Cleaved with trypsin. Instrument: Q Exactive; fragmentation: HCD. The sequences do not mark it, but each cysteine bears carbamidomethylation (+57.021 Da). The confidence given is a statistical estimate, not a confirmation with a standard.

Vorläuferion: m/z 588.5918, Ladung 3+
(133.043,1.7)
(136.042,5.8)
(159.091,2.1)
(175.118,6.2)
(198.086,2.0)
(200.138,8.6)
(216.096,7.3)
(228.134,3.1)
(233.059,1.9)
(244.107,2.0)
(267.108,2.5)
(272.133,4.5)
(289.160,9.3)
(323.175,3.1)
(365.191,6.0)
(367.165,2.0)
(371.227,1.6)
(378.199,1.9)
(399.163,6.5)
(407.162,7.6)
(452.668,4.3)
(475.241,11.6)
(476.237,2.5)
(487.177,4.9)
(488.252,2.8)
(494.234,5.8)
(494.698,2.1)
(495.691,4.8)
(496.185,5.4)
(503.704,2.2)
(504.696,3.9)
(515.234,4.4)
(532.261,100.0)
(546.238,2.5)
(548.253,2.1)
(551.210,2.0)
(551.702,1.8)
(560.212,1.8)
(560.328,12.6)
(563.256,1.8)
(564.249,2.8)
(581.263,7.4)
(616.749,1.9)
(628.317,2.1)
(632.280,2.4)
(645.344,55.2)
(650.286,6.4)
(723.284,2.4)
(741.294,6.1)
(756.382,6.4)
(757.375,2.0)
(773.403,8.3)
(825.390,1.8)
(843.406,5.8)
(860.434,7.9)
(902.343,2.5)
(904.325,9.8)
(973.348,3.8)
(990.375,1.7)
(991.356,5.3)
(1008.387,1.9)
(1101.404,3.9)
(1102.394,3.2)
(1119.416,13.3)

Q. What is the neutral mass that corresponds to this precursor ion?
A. 1762.754 Da, the result of (m/z minus 1.00728) times 3.

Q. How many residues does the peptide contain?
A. Length: 14 residues.

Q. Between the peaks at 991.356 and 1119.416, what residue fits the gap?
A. The match is glutamine (Q): gap 128.060, residue mass 128.059.

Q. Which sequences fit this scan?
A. {"NIHESCM(+31.99)SQIGWNR": 0.90}

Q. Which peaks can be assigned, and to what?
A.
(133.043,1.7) C(cam) immonium
(136.042,5.8) ?
(159.091,2.1) W immonium
(175.118,6.2) y1
(198.086,2.0) internal-SQ-H2O
(200.138,8.6) a2
(216.096,7.3) internal-SQ
(228.134,3.1) b2
(233.059,1.9) ?
(244.107,2.0) internal-GW
(267.108,2.5) internal-HE
(272.133,4.5) y2-NH3
(289.160,9.3) y2
(323.175,3.1) y5^2
(365.191,6.0) b3
(367.165,2.0) ?
(371.227,1.6) ?
(378.199,1.9) ?
(399.163,6.5) ?
(407.162,7.6) ?
(452.668,4.3) b7^2
(475.241,11.6) y3
(476.237,2.5) ?
(487.177,4.9) b8-H2O^2
(488.252,2.8) ?
(494.234,5.8) b4
(494.698,2.1) ?
(495.691,4.8) ?
(496.185,5.4) b8^2
(503.704,2.2) ?
(504.696,3.9) ?
(515.234,4.4) y4-NH3
(532.261,100.0) y4
(546.238,2.5) ?
(548.253,2.1) ?
(551.210,2.0) b9-H2O^2
(551.702,1.8) b9-NH3^2
(560.212,1.8) b9^2
(560.328,12.6) ?
(563.256,1.8) b5-H2O
(564.249,2.8) ?
(581.263,7.4) b5
(616.749,1.9) b10^2
(628.317,2.1) y5-NH3
(632.280,2.4) ?
(645.344,55.2) y5
(650.286,6.4) ?
(723.284,2.4) b6-H2O
(741.294,6.1) b6
(756.382,6.4) y6-NH3
(757.375,2.0) ?
(773.403,8.3) y6
(825.390,1.8) ?
(843.406,5.8) y7-NH3
(860.434,7.9) y7
(902.343,2.5) ?
(904.325,9.8) b7
(973.348,3.8) b8-H2O
(990.375,1.7) ?
(991.356,5.3) b8
(1008.387,1.9) ?
(1101.404,3.9) b9-H2O
(1102.394,3.2) b9-NH3
(1119.416,13.3) b9

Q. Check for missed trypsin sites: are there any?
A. None.

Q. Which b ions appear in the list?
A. b2, b3, b4, b5, b6, b7, b8, b9 and b10.

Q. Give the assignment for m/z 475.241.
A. m/z: 475.241 | Ion: y3 | Description: the last 3 residues (WNR), charge 1+

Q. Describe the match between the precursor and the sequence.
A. Calculated m/z: 588.5911; error: +1.2 ppm.